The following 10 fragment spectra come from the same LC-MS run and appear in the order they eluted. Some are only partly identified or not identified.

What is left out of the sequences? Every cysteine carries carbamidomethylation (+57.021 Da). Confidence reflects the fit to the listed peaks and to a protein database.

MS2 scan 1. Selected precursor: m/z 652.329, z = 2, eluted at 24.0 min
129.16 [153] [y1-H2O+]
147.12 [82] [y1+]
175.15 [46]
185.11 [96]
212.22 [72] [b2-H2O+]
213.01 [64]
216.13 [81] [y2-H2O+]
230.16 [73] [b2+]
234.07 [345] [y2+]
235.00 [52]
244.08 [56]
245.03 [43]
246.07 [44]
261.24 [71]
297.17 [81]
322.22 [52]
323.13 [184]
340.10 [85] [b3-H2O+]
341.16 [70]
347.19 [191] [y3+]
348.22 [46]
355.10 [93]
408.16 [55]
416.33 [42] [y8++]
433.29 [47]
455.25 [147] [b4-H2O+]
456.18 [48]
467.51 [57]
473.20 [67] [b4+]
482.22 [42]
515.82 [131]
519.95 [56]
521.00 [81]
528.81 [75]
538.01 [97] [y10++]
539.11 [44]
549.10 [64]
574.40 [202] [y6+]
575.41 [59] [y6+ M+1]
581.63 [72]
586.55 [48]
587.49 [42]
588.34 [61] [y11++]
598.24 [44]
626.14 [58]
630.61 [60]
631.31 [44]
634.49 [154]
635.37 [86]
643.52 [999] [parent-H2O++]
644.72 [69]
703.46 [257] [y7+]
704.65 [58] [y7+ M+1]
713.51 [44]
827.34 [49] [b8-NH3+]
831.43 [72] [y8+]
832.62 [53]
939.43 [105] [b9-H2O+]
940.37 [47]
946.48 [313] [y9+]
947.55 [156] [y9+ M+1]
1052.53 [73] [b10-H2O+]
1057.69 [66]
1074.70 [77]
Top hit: QTQN[Deamidated]QEGGIISK
ID confidence: confident, 98%
Modifications: deamidation on N4

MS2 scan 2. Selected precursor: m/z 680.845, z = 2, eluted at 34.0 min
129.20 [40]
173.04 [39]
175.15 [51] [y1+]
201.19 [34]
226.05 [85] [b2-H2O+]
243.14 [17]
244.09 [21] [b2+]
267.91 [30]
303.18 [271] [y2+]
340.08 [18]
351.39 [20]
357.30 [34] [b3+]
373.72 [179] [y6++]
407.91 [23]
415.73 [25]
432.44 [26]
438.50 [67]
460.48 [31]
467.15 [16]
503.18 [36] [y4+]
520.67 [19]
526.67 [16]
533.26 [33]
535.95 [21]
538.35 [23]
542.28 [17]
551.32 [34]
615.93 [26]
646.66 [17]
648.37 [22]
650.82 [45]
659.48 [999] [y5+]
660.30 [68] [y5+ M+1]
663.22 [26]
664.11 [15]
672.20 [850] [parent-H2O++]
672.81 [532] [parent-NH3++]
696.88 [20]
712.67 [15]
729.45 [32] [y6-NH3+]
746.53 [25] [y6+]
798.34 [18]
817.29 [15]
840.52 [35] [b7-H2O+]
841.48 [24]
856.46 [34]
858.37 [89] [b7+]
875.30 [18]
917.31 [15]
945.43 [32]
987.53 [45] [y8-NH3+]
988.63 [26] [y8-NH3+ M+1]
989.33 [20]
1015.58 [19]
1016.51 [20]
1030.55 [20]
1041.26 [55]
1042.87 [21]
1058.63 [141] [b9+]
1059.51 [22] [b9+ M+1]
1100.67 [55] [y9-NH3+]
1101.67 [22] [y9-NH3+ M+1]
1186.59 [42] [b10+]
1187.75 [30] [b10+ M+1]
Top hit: [Carbamyl]-TVLEESRAEQR
ID confidence: probable, 85%
Modifications: carbamylation on the N-terminus

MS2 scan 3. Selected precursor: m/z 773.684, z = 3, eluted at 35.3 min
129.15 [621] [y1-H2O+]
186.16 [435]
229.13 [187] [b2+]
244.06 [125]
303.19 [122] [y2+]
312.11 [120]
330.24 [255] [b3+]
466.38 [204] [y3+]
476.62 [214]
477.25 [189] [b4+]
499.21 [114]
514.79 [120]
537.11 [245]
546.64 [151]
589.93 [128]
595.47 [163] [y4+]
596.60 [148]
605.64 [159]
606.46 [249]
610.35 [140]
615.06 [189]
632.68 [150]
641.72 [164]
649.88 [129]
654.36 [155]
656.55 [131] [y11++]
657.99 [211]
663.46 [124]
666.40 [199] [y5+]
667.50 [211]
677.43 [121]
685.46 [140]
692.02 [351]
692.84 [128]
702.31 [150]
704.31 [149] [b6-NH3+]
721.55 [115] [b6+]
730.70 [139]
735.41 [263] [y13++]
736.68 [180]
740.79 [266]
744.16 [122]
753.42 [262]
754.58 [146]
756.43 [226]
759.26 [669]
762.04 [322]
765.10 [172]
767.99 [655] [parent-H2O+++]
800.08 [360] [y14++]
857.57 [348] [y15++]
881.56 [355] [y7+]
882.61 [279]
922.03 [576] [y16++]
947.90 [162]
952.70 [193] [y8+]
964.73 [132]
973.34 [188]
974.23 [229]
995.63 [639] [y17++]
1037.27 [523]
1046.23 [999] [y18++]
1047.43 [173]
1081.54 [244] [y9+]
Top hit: [Carbamyl]-GKTFEDEGTTEEASQAEYRK
ID confidence: likely, 75%
Competing matches: GK[Carbamyl]TFEDEGTTEEASQAEYRK (unlikely, 10%)
Positional isomers that this scan does not fully resolve.

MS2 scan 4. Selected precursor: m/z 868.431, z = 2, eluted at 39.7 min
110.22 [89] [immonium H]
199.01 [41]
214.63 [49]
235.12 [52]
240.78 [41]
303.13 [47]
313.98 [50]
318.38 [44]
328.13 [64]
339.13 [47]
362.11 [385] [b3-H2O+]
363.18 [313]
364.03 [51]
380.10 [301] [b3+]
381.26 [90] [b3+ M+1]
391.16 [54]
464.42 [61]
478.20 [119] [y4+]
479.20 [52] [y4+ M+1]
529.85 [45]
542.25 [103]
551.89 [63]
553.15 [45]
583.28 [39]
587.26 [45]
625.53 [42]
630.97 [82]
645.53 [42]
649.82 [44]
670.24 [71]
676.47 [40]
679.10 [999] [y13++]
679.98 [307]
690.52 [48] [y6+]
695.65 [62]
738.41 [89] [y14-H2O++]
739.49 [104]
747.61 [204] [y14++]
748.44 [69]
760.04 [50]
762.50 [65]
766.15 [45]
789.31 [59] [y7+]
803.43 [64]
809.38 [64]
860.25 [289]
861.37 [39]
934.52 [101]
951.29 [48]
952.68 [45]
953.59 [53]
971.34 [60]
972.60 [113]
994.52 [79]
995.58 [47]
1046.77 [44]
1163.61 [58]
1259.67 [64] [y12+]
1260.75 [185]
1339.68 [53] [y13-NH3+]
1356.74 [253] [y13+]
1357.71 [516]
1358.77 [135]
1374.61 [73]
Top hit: NQHPPGNMAVLVN[Deamidated]STR
ID confidence: probable, 85%
Modifications: deamidation on N13

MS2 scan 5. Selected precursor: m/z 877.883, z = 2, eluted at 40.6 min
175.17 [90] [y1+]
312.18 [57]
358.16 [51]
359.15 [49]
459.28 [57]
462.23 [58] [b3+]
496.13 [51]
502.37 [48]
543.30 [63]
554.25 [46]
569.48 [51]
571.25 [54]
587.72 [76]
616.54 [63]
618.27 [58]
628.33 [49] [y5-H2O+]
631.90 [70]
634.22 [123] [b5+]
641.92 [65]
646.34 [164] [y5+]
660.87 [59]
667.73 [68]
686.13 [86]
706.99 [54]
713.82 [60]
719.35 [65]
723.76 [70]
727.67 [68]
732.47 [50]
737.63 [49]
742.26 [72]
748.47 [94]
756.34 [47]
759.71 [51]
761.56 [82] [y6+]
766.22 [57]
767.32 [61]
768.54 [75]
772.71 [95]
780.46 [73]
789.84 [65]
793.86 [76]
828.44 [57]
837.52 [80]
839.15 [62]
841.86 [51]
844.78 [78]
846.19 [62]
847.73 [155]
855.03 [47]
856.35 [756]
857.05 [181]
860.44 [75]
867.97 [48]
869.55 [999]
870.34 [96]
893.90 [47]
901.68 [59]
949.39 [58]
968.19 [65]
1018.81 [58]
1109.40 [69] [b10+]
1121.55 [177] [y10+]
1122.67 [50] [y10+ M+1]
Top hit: [Carbamyl]-FRDGDGTSDDEQITR
ID confidence: unlikely, 30%

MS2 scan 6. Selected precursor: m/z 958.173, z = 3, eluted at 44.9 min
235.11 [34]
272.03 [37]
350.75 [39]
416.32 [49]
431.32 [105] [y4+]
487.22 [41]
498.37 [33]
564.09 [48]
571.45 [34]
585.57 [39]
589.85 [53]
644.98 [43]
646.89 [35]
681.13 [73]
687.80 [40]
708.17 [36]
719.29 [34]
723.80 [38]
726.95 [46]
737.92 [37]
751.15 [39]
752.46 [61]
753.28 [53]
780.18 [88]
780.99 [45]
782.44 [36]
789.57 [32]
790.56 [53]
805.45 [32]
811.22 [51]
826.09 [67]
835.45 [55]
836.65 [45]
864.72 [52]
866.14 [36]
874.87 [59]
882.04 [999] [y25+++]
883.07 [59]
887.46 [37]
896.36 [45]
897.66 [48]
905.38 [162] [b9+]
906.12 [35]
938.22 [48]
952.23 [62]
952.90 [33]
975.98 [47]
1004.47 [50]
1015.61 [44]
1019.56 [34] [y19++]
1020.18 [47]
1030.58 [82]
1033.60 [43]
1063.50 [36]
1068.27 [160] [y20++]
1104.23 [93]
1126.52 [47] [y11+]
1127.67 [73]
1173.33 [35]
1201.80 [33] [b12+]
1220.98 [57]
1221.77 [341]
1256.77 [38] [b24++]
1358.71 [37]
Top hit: VEPALRAPAPQAPQYRPAQGNLDAQGR isolated at M+1
ID confidence: likely, 80%

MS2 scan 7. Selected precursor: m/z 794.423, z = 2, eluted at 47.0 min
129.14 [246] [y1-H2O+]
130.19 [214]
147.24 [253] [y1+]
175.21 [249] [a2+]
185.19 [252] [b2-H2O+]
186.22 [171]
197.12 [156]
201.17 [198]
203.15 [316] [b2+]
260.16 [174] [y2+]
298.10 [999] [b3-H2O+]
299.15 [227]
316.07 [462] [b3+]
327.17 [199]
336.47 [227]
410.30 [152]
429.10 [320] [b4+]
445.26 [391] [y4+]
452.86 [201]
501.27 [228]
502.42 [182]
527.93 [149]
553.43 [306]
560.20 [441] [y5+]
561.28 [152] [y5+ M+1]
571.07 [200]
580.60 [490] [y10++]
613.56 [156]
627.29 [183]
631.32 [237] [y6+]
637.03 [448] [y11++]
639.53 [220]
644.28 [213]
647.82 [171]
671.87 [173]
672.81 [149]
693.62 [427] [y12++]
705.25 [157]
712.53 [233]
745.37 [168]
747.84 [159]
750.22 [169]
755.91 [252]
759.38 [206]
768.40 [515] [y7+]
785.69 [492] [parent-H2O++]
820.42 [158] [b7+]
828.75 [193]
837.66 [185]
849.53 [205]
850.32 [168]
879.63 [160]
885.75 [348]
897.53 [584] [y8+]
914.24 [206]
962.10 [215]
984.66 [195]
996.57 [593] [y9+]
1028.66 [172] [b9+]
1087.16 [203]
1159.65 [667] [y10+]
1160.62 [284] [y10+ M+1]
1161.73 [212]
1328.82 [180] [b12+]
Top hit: TTLLYVEHAN[Deamidated]GQIK
ID confidence: confident, 98%
Modifications: deamidation on N10

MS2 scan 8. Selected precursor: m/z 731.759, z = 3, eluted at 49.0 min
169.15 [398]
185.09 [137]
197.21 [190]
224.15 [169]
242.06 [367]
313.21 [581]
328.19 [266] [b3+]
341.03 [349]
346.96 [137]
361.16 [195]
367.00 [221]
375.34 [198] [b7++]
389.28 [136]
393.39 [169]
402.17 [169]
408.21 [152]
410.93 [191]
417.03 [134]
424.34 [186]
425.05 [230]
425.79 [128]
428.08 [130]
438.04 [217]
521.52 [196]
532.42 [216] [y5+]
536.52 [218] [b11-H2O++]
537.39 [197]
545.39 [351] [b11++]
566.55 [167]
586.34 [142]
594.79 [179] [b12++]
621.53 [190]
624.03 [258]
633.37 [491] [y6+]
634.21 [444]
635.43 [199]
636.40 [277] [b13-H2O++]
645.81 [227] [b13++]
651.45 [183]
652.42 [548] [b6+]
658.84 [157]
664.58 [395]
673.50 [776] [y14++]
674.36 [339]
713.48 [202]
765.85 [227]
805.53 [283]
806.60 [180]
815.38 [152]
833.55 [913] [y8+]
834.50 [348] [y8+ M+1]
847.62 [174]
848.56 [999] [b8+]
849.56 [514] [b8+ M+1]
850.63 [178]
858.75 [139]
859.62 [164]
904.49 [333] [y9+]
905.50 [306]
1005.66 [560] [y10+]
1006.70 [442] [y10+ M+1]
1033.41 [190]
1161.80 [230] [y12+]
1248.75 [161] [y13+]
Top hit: [Carbamyl]-VGKKPVPVPSGVTATVTGQTVK
ID confidence: probable, 85%
Modifications: carbamylation on the N-terminus

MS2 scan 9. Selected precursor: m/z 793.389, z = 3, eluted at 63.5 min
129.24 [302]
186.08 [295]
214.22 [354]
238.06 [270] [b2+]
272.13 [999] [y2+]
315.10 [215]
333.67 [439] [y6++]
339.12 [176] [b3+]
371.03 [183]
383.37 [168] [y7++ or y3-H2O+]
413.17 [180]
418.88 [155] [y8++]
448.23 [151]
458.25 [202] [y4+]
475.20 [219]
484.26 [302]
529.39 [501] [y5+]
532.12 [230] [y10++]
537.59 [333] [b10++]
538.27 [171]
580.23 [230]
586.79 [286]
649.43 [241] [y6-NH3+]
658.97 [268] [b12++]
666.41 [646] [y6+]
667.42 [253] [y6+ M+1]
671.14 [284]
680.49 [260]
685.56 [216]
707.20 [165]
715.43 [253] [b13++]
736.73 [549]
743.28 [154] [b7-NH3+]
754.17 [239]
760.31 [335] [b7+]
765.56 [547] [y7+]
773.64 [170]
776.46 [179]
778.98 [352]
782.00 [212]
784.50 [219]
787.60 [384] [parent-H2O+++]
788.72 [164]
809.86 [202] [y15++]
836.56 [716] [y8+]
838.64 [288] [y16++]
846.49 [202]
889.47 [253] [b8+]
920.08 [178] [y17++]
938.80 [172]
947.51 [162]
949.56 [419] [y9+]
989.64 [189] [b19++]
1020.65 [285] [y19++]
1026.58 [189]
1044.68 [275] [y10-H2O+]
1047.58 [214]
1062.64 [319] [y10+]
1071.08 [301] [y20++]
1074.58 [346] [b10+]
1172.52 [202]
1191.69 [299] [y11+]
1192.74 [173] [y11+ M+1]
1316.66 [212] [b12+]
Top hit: [Carbamyl]-GHTNSYGEQGIELLAVHAGEPR
ID confidence: possible, 55%

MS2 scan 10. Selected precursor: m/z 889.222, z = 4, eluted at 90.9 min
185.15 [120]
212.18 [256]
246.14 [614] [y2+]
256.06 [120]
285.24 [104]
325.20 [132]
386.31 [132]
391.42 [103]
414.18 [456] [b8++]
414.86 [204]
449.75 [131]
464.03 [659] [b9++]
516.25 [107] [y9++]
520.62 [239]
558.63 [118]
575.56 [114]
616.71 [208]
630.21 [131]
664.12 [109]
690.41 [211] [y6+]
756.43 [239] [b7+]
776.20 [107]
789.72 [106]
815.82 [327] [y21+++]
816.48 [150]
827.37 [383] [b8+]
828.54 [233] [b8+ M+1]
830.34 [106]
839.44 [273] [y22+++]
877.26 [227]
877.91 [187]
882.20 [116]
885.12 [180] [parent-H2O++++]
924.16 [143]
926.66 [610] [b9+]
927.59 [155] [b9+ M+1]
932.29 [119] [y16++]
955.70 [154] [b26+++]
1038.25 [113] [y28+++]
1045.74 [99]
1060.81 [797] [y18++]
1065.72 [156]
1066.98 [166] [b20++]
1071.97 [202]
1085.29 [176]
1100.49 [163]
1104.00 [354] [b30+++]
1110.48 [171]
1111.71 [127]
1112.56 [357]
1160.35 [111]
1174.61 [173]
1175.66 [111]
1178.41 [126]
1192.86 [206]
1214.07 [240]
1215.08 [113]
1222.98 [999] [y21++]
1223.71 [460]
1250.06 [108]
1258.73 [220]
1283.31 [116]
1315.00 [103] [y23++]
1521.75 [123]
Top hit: HGFTSLLAVIAPNLPCKPNTLMFNKVTIN[Deamidated]DAR
ID confidence: probable, 90%
Modifications: deamidation on N29

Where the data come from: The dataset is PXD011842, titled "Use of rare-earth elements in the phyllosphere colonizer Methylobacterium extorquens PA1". The sample is from Methylorubrum extorquens PA1. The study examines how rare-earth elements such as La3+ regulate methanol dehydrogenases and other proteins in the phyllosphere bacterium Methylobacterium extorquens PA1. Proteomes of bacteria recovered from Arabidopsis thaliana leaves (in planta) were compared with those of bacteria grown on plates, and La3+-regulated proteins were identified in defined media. Sample details: strain: PA1; material: bacterial cells. The proteins had been digested by trypsin. Which instrument and fragmentation? Orbitrap Fusion and HCD. Fragment tolerance: 0.5 m/z.